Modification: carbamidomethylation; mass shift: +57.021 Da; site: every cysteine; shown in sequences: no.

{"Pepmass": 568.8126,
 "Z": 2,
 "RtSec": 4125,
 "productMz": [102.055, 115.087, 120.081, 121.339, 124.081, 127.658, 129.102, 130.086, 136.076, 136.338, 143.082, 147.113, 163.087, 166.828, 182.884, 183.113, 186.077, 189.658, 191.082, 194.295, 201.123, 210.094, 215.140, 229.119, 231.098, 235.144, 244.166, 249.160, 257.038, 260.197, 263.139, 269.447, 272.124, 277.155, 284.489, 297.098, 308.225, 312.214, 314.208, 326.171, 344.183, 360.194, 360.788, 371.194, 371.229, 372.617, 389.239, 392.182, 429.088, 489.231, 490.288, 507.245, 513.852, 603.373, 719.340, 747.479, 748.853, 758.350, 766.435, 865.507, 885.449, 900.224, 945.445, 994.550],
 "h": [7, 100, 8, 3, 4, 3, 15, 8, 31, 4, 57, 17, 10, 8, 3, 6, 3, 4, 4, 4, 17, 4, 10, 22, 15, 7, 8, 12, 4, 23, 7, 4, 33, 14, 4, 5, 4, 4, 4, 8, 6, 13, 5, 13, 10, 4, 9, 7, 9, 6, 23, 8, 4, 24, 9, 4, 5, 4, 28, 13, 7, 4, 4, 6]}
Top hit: (carb)-VEVYLTELK
How sure: 0.99
Mods: carbamylation on the N-terminus
Chemical formula: C52H85N11O17
Calculated mass: 1135.6125 Da
Precursor error: -1.6 ppm
Cleavages seen: 8 of 8
Protein: Ubiquitin carboxyl-terminal hydrolase 15 (USP15, Q9Y4E8)
Residues: 129-137
Peak annotations:
mz,ion
115.087,a1
143.082,b1
272.124,b2
136.076,imm(Y)
766.435,y6
603.373,y5
260.197,y2
490.288,y4
229.119,int(EV)
201.123,int(EV-CO)
147.113,y1
231.098,int(TE)
129.102,y1-H2O
277.155,int(YL)
865.507,y7
371.194,b3
249.160,int(YL-CO)
371.229,y3-H2O
215.140,int(LT)
389.239,y3
507.245,int(YLTE)
130.086,y1-NH3
326.171,int(LTE-H2O)
392.182,int(EVY)
235.144,int(VY-CO)
102.055,imm(E)
263.139,int(VY)
994.550,y8
344.183,int(LTE)

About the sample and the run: Derived from Homo sapiens. Sample conditions: clinical group: histologically normal; time: adult; material: CD4+ T cells; extract: basic reversed-phase peptide fractionation; method: basic reversed-phase fractionation, LTQ Orbitrap Velos; fraction: 09. Proteolysis: trypsin. Fragment ions were generated by HCD.